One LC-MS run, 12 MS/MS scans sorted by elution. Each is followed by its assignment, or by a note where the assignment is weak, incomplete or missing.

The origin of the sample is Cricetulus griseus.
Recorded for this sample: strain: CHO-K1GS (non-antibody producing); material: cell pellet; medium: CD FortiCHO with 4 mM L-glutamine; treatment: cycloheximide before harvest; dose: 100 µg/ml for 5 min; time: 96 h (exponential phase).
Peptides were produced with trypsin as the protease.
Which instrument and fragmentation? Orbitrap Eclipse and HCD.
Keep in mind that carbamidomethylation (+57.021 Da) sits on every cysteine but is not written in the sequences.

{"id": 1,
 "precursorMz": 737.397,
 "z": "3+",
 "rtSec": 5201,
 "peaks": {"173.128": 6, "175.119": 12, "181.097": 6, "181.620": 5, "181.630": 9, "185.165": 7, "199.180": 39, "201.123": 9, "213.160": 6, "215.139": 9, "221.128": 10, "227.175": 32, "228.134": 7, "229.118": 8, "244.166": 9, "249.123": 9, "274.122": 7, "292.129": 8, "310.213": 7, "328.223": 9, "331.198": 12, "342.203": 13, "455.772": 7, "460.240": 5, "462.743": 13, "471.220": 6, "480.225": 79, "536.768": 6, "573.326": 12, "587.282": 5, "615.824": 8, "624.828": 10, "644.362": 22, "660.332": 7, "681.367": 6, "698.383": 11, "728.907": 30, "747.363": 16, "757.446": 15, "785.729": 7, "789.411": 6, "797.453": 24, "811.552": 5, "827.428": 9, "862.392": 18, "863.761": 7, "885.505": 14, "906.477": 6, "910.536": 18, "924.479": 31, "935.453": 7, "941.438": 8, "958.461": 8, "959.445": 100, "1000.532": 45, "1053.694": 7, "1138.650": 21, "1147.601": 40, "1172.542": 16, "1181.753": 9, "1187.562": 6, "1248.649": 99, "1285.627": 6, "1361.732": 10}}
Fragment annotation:
660.332	y7+
747.363	y8+
862.392	y9+
959.445	y10+
480.225	y10++
536.768	y11++
1187.562	y12+
213.160	b2+
698.383	b8+
797.453	b9+
910.536	b10+
1138.650	b12+
201.123	y2-NH3+
941.438	y10-H2O+
471.220	y10-H2O++
185.165	a2+
342.203	internal LLD
Sequence: LVGQGATAVLLDLPN[Deamidated]SGGEAQAK (prob. 0.90)

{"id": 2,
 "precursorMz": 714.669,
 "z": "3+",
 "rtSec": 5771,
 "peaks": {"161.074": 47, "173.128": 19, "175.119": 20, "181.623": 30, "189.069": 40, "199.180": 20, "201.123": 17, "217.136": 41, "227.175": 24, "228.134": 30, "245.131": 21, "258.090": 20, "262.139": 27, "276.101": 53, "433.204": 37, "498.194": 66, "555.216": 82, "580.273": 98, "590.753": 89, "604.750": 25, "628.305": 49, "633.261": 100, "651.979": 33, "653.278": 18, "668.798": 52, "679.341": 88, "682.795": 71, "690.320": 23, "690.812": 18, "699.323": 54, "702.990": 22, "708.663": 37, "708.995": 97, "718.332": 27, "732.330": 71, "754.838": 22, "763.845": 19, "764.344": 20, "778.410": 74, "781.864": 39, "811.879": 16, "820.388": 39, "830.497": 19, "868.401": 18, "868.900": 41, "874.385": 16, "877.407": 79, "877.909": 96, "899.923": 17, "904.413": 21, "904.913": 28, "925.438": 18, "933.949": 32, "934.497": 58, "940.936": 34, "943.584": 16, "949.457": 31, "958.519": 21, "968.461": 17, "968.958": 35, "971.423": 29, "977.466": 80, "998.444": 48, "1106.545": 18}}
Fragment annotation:
262.139	y2+
433.204	y4+
580.273	y5+
679.341	y6+
778.410	y7+
934.497	y9+
763.845	y14++
820.388	y15++
877.407	y16++
933.949	y17++
977.466	y18++
651.979	y18+++
189.069	b2+
276.101	b3+
754.838	y14-H2O++
811.879	y15-NH3++
868.401	y16-H2O++
868.900	y16-NH3++
925.438	y17-NH3++
968.461	y18-H2O++
968.958	y18-NH3++
258.090	b3-H2O+
161.074	a2+
708.663	prec-H2O+++
708.995	prec-NH3+++
173.128	internal SL-CO
201.123	internal SL
228.134	internal LN
764.344	y14++ iso1
877.909	y16++ iso1
Sequence: GMSLNLEPDNVGVVVFGNDK + a calcium ion in place of two protons (+37.947 Da) (site open) (prob. 0.90)

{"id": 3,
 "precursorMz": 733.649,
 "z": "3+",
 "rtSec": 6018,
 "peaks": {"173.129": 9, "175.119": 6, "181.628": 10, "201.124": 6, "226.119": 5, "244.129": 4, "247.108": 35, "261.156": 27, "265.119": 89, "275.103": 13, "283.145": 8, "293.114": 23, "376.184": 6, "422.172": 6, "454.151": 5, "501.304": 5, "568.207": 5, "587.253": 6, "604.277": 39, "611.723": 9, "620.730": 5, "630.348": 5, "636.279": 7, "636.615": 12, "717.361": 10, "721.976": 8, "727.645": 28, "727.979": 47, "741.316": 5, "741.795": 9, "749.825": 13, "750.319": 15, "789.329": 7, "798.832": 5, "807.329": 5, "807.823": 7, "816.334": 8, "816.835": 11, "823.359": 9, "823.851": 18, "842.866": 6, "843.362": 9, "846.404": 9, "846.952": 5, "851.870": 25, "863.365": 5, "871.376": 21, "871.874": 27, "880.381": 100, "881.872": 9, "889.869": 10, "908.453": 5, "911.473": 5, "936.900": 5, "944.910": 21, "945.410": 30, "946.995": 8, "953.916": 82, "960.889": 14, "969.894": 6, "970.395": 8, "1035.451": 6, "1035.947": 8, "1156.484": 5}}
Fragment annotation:
261.156	y2+
376.184	y3+
604.277	y5+
717.361	y6+
846.404	y7+
749.825	y13++
823.359	y14++
851.870	y15++
880.381	y16++
953.916	y17++
636.279	y17+++
1035.451	y18++
293.114	b2+
244.129	y2-NH3+
587.253	y5-NH3+
741.316	y13-NH3++
842.866	y15-H2O++
843.362	y15-NH3++
871.376	y16-H2O++
871.874	y16-NH3++
944.910	y17-H2O++
945.410	y17-NH3++
275.103	b2-H2O+
422.172	b3-H2O+
265.119	a2+
727.645	prec-H2O+++
727.979	prec-NH3+++
173.129	internal SI-CO
201.124	internal SI
636.615	y17+++ iso1
1035.947	y18++ iso1
Sequence: EYFGGFGEVESIELPMDNK plus a calcium ion in place of two protons (+37.947 Da), site not determined (prob. 0.90)

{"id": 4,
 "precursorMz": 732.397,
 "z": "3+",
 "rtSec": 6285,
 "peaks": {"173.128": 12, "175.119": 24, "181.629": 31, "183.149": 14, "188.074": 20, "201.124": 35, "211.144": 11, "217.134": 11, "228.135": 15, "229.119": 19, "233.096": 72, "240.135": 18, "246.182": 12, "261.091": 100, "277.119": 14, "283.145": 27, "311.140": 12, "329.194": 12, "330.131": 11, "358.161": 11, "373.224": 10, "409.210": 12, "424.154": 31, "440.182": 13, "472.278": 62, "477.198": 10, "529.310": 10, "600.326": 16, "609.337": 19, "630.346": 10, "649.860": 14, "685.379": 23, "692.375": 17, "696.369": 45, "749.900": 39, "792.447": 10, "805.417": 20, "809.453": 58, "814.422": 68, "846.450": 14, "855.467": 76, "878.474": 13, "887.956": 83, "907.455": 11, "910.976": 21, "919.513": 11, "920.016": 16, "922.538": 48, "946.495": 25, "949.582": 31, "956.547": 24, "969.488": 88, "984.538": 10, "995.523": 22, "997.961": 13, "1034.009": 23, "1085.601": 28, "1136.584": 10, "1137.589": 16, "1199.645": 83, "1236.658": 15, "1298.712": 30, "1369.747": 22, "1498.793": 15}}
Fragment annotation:
175.119	y1+
329.194	y3+
529.310	y5+
692.375	y6+
878.474	y8+
855.467	y15++
919.513	y16++
229.119	b2+
358.161	b3+
956.547	b8+
201.124	a2+
920.016	y16++ iso1
Sequence: DLEKPFLLPIESVYSIPGR and a sodium ion in place of a proton (+21.982 Da), position not fixed by the fragments (prob. 0.90)

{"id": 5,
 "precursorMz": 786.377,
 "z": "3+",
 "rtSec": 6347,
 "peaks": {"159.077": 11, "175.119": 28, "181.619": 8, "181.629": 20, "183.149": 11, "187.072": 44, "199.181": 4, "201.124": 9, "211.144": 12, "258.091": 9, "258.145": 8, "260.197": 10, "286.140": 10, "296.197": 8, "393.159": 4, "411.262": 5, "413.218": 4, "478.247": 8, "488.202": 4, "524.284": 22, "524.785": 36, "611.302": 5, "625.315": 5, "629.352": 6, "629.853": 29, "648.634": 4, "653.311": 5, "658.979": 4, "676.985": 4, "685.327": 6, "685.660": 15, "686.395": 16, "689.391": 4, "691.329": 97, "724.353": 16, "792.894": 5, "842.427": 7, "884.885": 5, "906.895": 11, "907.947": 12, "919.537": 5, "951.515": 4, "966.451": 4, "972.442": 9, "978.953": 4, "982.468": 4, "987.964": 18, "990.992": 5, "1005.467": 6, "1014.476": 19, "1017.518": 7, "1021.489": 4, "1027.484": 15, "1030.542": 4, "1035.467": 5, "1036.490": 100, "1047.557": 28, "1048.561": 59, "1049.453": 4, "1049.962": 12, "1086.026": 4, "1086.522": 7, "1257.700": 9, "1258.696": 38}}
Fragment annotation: nothing assigned
Sequence: unknown

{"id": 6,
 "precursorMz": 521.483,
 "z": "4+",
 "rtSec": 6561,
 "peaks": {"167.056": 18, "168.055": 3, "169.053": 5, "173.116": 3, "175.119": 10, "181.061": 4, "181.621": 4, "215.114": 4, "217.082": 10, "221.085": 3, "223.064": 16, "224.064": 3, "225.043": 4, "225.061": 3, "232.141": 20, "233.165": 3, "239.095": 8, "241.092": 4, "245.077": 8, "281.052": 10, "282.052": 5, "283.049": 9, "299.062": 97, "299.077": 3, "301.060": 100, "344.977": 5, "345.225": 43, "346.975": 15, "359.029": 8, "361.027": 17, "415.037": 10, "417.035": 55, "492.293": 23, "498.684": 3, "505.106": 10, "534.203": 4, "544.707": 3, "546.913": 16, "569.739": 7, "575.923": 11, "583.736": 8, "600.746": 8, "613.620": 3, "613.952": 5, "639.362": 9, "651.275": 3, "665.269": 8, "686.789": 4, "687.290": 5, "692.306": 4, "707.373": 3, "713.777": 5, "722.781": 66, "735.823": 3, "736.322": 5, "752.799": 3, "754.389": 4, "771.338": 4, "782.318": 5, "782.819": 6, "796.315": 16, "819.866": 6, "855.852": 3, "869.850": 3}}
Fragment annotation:
175.119	y1+
232.141	y2+
345.225	y3+
173.116	y3++
492.293	y4+
639.362	y5+
692.306	y12++
735.823	y13++
771.338	y14++
819.866	y15++
245.077	b2+
215.114	y2-NH3+
217.082	a2+
736.322	y13++ iso1
Sequence: DELSPASSGNAVYDFFIGR, carrying a calcium ion in place of two protons (+37.947 Da) at an undetermined site (prob. 0.90)

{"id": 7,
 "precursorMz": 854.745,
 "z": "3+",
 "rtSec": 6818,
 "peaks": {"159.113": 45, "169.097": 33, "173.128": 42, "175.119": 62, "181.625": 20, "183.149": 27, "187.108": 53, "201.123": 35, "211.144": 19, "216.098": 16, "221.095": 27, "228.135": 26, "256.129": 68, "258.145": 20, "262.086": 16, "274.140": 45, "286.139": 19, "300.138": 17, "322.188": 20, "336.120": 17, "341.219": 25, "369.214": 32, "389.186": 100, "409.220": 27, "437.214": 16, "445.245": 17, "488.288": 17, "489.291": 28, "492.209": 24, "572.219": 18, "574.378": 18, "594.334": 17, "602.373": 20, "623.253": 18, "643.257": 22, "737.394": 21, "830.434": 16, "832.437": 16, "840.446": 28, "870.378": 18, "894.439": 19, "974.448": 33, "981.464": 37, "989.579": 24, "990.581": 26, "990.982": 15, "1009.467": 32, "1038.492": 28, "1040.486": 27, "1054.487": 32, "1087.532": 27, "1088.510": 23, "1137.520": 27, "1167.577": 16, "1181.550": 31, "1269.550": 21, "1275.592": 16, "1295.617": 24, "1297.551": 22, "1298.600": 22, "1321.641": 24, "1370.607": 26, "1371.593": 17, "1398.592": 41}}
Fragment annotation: nothing assigned
Sequence: none found

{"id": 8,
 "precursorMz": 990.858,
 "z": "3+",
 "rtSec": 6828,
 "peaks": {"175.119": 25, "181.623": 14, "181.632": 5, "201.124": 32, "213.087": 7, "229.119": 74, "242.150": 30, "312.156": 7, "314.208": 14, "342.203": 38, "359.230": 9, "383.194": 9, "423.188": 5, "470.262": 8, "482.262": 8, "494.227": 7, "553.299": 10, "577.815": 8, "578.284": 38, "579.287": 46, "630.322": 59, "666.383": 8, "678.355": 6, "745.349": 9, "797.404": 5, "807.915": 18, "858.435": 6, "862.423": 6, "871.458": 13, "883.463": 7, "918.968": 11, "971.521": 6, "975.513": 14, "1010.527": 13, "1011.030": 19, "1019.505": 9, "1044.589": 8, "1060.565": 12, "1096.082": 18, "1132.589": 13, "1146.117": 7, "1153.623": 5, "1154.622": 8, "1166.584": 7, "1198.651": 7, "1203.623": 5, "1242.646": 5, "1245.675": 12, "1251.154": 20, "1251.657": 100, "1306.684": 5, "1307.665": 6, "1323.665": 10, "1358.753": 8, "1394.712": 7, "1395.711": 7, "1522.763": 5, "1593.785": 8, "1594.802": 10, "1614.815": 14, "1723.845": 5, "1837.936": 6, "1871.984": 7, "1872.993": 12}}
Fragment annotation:
175.119	y1+
630.322	y6+
745.349	y7+
858.435	y8+
971.521	y9+
1323.665	y13+
1394.712	y14+
1522.763	y15+
797.404	y16++
1010.527	y20++
1251.154	y25++
229.119	b2+
342.203	b3+
470.262	b4+
1242.646	y25-NH3++
201.124	a2+
314.208	a3+
242.150	internal AVA
312.156	internal PDV
383.194	internal PDVA
482.262	internal PDVAV
553.299	internal PDVAVA
1011.030	y20++ iso1
1395.711	y14+ iso1
Sequence: DLLQPDVAVALLEAQAGTGHIIDPATS[Formyl]AR (prob. 0.25); or DLLQPDVAVALLEAQAGTGHIIDPAT[Formyl]SAR (prob. 0.15)
Too few site-determining ions to place the modification firmly.

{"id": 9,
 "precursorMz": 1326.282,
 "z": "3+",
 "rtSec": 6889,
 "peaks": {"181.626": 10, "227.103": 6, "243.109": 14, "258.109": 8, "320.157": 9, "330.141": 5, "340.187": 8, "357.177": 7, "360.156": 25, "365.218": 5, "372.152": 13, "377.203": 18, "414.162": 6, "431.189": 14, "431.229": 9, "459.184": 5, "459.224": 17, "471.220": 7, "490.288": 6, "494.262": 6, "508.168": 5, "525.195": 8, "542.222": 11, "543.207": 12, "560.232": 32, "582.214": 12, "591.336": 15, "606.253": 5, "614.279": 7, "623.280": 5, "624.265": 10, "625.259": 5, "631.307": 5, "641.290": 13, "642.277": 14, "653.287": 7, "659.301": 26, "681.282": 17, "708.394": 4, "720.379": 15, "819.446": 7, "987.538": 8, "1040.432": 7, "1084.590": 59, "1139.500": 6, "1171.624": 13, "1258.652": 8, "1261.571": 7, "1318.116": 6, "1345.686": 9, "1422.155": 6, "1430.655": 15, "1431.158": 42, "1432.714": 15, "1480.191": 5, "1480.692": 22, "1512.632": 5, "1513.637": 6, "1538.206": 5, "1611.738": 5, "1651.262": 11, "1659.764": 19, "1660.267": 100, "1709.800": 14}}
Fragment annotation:
377.203	y3+
490.288	y4+
591.336	y5+
720.379	y6+
819.446	y7+
987.538	y9+
1084.590	y10+
1171.624	y11+
1258.652	y12+
1345.686	y13+
1432.714	y14+
1430.655	y26++
1480.191	y27++
1659.764	y30++
431.189	b4+
560.232	b5+
659.301	b6+
1422.155	y26-NH3++
1651.262	y30-NH3++
414.162	b4-NH3+
542.222	b5-H2O+
543.207	b5-NH3+
641.290	b6-H2O+
642.277	b6-NH3+
631.307	a6+
227.103	internal PE
243.109	internal NQ
258.109	internal QE
330.141	internal SNQ
340.187	internal PEL
357.177	internal QEV
360.156	internal PFD
365.218	internal PPAV
372.152	internal NQE
459.184	internal SNQE
459.224	internal VPFD
471.220	internal NQEV
494.262	internal PPAVE
1431.158	y26++ iso1
Sequence: TSNQEVPFDVPELWFEDDSSSLSSSSPPAVETITEK and a sodium ion in place of a proton (+21.982 Da), position not fixed by the fragments (prob. 0.40)

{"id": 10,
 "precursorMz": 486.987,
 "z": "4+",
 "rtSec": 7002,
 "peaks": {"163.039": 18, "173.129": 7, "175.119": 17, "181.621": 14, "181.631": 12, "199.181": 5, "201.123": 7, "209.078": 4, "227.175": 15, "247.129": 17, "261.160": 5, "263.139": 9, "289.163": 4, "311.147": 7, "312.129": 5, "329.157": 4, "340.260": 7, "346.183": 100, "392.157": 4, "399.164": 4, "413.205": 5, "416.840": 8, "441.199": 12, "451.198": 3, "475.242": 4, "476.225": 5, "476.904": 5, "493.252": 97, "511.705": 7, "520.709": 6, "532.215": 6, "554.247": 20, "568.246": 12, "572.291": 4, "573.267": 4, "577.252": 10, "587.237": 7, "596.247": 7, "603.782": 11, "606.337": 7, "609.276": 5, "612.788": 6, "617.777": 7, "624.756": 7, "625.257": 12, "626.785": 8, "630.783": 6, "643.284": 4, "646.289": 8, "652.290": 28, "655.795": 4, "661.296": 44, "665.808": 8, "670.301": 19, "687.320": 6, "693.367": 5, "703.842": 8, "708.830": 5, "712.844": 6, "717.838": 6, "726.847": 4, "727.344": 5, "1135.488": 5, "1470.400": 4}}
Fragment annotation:
175.119	y1+
289.163	y2+
346.183	y3+
493.252	y4+
247.129	y4++
606.337	y5+
693.367	y6+
573.267	y10++
630.783	y11++
687.320	y12++
572.291	b5+
329.157	y3-NH3+
475.242	y4-H2O+
476.225	y4-NH3+
441.199	b4-H2O+
1135.488	b10-H2O+
173.129	internal SL-CO
199.181	internal LL-CO
201.123	internal SL
227.175	internal LL
261.160	internal LF
340.260	internal LLL
Sequence: ETDLLLDDSLVSLFGNR and a calcium ion in place of two protons (+37.947 Da), position not fixed by the fragments (prob. 0.90)

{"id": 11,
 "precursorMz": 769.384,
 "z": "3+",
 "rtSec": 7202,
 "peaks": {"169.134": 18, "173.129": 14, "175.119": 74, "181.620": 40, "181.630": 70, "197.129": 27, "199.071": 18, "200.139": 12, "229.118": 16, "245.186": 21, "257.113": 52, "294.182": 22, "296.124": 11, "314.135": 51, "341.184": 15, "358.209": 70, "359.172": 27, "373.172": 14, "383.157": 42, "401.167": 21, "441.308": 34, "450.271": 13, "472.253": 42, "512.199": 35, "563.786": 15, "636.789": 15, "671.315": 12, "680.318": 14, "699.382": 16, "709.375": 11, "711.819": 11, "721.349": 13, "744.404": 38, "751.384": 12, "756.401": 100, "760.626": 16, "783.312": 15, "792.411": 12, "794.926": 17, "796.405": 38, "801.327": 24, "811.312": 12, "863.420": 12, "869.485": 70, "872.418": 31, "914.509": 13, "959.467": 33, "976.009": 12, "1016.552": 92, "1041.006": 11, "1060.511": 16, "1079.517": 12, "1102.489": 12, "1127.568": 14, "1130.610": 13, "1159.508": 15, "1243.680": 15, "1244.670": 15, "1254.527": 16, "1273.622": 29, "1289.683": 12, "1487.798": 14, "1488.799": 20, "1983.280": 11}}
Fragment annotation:
358.209	y3+
472.253	y4+
699.382	y6+
756.401	y7+
869.485	y8+
1016.552	y9+
1243.680	y11+
1487.798	y13+
744.404	y13++
794.926	y14++
257.113	b2+
314.135	b3+
401.167	b4+
341.184	y3-NH3+
296.124	b3-H2O+
383.157	b4-H2O+
512.199	b5-H2O+
801.327	b8-H2O+
229.118	a2+
373.172	a4+
359.172	internal PFN
1488.799	y13+ iso1
Sequence: [Formyl]-VEGSESTTPFNLFIGNLNPNK (prob. 0.85)

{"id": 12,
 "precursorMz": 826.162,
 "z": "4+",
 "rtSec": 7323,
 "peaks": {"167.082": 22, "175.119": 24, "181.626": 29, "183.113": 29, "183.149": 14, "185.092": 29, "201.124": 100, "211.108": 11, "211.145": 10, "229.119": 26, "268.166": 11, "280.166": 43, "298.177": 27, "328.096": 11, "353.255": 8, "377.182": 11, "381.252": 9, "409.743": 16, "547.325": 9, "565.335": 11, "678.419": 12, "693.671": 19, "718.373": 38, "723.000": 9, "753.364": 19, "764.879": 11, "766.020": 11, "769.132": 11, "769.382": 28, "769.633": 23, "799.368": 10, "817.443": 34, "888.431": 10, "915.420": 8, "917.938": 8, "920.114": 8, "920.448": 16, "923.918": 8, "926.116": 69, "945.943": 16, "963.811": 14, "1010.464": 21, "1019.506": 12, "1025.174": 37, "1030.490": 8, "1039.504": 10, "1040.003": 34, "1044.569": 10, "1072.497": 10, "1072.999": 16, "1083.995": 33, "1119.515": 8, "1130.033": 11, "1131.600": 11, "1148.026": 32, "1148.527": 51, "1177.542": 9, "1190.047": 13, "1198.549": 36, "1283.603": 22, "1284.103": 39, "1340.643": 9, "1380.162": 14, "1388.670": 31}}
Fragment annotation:
718.373	y6+
817.443	y7+
1044.569	y9+
1131.600	y10+
945.943	y17++
1010.464	y18++
1083.995	y19++
1119.515	y20++
1148.026	y21++
1198.549	y22++
1283.603	y24++
1388.670	y26++
769.132	y29++++
229.119	b2+
1190.047	y22-NH3++
1380.162	y26-NH3++
211.108	b2-H2O+
201.124	a2+
298.177	a3+
268.166	internal PLG
377.182	internal TGAF
381.252	internal LPLG
565.335	internal PSLPLG
769.382	y29++++ iso1
769.633	y29++++ iso2
1148.527	y21++ iso1
1284.103	y24++ iso1
Sequence: EVPSLPLGLTGAFEDTSFASLSNLVNENTLK + a calcium ion in place of two protons (+37.947 Da) (site open) (prob. 0.40)